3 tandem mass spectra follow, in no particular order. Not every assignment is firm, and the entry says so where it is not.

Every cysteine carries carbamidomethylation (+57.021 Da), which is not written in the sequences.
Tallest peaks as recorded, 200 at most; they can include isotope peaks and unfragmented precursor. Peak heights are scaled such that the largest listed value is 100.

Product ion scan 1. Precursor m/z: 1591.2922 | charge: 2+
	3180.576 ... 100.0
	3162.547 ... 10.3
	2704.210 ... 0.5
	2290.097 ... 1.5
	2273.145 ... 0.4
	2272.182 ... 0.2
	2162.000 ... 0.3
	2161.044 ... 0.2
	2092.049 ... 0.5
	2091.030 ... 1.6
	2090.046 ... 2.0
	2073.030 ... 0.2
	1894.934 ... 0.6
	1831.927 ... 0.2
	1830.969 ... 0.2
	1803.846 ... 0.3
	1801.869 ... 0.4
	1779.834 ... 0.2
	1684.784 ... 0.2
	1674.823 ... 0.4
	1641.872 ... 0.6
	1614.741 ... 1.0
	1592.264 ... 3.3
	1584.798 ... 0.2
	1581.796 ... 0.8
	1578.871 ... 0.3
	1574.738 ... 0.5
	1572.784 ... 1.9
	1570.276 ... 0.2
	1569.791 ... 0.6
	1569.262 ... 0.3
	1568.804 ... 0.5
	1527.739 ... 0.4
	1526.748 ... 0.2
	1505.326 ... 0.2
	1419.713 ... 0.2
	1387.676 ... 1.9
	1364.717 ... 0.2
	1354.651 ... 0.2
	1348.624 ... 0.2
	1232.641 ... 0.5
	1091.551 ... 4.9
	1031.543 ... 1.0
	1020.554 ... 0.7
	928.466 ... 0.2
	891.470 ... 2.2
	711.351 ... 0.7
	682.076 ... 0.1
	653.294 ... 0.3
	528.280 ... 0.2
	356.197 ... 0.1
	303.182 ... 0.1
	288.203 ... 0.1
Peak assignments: y3 = 303.18, y9 = 891.47, y11 = 1091.55, y14 = 1419.71, b4 = 528.28, b8 = 1020.55, b18 = 2090.05, b19 = 2161.04, b20 = 2290.10, b24++ = 1354.65, b10-NH3 = 1232.64, b18-NH3 = 2073.03, precursor-H2O++ = 1581.80, precursor = 3180.58
Hits:
1) RIEELHLETQNAQAQVNDAEPSYAGLGAR at M+1 (0.60)

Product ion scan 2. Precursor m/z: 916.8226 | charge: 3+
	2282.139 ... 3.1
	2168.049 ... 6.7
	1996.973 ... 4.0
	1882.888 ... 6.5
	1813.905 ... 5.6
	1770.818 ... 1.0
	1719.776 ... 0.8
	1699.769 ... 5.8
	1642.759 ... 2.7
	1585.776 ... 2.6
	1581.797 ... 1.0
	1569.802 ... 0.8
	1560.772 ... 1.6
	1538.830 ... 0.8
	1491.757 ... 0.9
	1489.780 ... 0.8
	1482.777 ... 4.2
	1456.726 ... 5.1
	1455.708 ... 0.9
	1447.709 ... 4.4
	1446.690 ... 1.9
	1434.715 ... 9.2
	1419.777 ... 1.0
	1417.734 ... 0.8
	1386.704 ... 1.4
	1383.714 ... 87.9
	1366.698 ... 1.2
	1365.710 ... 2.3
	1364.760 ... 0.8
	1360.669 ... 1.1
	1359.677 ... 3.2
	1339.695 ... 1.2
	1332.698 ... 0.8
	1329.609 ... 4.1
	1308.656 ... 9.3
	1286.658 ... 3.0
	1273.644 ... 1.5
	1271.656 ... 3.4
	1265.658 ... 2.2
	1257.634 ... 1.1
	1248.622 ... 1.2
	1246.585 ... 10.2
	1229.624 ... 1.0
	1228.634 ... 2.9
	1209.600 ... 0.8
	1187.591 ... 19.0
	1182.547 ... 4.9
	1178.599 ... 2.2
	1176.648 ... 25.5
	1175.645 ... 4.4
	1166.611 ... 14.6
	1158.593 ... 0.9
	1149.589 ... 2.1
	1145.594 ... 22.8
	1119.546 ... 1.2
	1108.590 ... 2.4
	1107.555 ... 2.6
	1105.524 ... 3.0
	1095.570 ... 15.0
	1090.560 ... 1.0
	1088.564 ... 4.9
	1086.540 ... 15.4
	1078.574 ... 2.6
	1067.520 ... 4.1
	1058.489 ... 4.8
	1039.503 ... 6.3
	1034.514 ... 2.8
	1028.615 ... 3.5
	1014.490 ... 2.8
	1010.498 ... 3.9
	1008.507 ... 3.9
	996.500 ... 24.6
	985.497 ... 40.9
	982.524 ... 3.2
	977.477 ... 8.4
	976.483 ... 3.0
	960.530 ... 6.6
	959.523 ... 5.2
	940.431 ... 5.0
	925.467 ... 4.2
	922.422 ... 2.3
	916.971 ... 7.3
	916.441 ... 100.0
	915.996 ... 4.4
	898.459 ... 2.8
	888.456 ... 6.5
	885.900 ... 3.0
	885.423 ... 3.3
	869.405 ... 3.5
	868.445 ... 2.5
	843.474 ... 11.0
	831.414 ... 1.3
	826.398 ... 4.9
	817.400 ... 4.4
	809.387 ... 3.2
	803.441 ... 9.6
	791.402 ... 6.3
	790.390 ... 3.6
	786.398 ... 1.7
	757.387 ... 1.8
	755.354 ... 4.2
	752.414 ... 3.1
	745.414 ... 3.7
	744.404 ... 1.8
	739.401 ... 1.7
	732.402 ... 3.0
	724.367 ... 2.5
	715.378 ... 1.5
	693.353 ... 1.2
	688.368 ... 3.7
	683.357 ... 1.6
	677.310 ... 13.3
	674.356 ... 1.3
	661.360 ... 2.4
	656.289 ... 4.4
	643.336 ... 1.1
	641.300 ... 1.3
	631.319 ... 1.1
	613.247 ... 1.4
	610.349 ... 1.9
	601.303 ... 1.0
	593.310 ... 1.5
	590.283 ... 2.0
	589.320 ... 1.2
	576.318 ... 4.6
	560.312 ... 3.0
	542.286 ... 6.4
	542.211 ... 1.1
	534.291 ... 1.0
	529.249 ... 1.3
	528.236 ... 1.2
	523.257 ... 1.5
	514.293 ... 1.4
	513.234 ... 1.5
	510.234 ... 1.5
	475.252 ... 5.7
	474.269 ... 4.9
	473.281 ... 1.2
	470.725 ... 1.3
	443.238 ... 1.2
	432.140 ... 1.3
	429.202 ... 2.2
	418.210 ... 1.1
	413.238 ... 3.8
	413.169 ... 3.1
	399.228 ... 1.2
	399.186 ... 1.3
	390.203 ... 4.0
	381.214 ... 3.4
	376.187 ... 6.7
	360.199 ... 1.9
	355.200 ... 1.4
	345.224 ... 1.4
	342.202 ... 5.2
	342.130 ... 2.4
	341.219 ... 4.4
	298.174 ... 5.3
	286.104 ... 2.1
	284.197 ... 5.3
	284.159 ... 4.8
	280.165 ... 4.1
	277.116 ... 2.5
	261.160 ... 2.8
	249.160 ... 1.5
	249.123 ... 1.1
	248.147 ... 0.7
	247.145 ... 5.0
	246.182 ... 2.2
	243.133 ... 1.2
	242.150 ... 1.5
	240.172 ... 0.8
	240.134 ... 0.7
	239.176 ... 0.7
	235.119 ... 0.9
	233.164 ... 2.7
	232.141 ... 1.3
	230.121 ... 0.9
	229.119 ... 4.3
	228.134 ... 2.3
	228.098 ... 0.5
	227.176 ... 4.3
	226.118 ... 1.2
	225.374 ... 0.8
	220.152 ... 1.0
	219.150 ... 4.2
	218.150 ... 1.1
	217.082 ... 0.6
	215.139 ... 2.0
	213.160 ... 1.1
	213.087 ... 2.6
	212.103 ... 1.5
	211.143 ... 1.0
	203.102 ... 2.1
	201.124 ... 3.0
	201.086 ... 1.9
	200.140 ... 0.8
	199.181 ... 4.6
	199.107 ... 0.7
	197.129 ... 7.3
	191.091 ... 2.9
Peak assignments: y3 = 345.22, y4 = 474.27, y6 = 688.37, y7 = 817.40, y8 = 888.46, y9 = 985.50, y10 = 1086.54, y11 = 1187.59, y12 = 1286.66, y13 = 1383.71, y14 = 1482.78, b2 = 227.18, b3 = 341.22, b6 = 610.35, b7 = 739.40, b8 = 868.45, b9 = 996.50, b10 = 1095.57, b11 = 1166.61, b12 = 1265.66, b13 = 1364.76, y13-H2O = 1365.71, y13-H2O++ = 683.36, b11-NH3 = 1149.59, a2 = 199.18, int(PVT-H2O) = 280.17, int(PVT) = 298.17, int(PATE) = 399.19, int(PVTT) = 399.23, int(PATEEQ) = 656.29
Hits:
1) IINPATEEQVAVVPVTTPAEVDEAVR at M+1 (0.99)
Chemical formula: C120H199N31O42 | Taxon: Streptomyces rimosus

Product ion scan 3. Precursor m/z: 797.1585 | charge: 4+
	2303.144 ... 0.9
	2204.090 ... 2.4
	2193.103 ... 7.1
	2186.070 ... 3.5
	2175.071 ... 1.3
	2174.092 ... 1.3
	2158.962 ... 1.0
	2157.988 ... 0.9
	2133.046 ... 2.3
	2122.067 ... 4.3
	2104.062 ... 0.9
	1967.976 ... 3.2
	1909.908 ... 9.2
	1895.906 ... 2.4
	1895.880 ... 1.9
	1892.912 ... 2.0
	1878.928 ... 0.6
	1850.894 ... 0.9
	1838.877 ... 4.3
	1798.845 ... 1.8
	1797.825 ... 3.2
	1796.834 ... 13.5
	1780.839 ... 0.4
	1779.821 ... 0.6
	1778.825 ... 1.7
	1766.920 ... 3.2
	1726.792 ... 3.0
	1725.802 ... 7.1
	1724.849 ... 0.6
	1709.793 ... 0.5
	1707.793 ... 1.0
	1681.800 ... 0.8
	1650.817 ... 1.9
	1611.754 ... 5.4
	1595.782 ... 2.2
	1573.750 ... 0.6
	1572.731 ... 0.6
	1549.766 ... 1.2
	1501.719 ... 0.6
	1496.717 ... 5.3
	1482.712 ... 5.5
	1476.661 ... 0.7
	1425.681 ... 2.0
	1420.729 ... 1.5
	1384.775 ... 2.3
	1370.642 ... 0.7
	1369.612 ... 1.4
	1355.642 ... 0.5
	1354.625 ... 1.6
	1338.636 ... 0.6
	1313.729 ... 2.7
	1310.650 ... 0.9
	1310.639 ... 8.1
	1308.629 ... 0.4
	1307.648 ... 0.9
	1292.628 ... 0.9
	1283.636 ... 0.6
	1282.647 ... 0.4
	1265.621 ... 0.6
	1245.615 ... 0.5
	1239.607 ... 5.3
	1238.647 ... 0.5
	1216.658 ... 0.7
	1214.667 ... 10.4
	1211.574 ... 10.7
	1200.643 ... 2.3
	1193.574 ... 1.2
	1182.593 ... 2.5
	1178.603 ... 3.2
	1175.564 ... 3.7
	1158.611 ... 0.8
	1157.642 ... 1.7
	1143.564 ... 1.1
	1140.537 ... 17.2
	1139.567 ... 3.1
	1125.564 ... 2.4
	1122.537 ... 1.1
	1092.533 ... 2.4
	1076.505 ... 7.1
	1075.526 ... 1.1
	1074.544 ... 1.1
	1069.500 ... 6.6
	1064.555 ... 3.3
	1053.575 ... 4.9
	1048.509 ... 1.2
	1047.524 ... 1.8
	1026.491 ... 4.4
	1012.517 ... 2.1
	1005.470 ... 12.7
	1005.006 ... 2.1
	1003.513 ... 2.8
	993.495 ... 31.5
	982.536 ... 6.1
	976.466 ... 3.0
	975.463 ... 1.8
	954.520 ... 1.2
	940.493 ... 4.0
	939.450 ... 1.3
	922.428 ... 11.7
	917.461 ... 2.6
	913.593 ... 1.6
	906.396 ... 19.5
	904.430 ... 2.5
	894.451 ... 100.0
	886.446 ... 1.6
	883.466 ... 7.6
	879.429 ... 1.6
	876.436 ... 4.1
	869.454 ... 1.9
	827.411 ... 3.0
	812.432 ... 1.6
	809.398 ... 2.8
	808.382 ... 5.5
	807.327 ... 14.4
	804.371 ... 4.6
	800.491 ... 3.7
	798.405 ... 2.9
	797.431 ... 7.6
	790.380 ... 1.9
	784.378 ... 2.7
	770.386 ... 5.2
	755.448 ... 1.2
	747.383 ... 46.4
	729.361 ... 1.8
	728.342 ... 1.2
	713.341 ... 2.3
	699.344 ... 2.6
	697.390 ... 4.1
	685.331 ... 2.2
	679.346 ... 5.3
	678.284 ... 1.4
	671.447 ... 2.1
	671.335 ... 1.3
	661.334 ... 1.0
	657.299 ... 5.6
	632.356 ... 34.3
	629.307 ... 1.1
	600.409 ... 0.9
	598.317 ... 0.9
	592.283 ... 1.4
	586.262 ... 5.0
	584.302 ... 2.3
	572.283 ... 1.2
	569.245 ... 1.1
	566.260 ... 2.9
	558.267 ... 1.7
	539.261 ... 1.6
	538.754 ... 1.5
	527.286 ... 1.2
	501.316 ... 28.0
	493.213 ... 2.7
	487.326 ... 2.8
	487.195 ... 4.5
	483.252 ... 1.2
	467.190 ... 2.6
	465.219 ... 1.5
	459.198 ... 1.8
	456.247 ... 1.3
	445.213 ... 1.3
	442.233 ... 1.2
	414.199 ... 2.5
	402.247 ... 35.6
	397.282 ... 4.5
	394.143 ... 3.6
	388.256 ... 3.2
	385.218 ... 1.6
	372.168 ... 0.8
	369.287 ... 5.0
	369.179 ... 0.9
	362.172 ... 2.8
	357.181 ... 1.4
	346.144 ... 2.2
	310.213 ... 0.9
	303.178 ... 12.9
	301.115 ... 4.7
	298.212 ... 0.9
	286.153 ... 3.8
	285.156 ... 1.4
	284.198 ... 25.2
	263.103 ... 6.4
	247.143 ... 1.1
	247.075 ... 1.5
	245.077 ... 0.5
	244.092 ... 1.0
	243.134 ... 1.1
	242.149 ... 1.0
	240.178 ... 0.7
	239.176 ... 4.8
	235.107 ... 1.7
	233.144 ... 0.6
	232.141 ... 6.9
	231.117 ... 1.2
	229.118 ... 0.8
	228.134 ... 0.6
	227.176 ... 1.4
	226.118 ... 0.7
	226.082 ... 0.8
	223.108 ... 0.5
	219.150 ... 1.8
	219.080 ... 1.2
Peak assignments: y2 = 232.14, y3 = 303.18, y4 = 402.25, y5 = 501.32, y6 = 632.36, y7 = 747.38, y8 = 894.45, y10 = 1064.56, y11 = 1178.60, y12 = 1307.65, y13 = 1420.73, y14 = 1549.77, y15 = 1650.82, y18++ = 993.50, y19 = 2133.05, y20 = 2204.09, y21 = 2303.14, b3 = 284.20, b4 = 397.28, b7 = 697.39, b8 = 883.47, b9 = 982.54, b10 = 1053.58, b11 = 1200.64, b19 = 2122.07, b20 = 2193.10, y3-NH3 = 286.15, y4-NH3 = 385.22, y8-H2O = 876.44, y10-NH3 = 1047.52, y18-H2O = 1967.98, y20-H2O = 2186.07, y21-NH3++ = 1143.56, b19-H2O = 2104.06, a4 = 369.29, int(DM-CO) = 219.08, int(VF-CO) = 219.15, int(EN-H2O) = 226.08, int(LI) = 227.18, int(VAG) = 228.13, int(IN[Deamidated]) = 229.12, int(MV) = 231.12, int(FD-CO) = 235.11, int(EL) = 243.13, int(EN) = 244.09, int(DM) = 247.08, int(VF) = 247.14, int(FD) = 263.10, int(NAV) = 285.16, int(ALI) = 298.21, int(N[Deamidated]GQ) = 301.12, int(DMV) = 346.14, int(LEN) = 357.18, int(VFD) = 362.17, int(GQW) = 372.17, int(FDM) = 394.14, int(IN[Deamidated]GQ) = 414.20, int(DMVV) = 445.21, int(N[Deamidated]GQW) = 487.20, int(VFDM) = 493.21, int(PTHTE) = 566.26, int(PTHTEL) = 679.35, y2 isotope = 233.14
Hits:
1) VALIN[Deamidated]GQWVAFPTHTELENAVFDMVVAGR (0.90)
Chemical formula: C145H221N37O42S | Taxon: Streptomyces rimosus

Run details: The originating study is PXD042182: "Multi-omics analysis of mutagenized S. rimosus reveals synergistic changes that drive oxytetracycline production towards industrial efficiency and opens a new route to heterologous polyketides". Origin (species): Streptomyces rimosus subsp. rimosus. Digestion of the proteins employed trypsin. MS/MS acquired on Q Exactive HF. Fragment m/z values are singly charged equivalents where a charge could be assigned, and as recorded otherwise.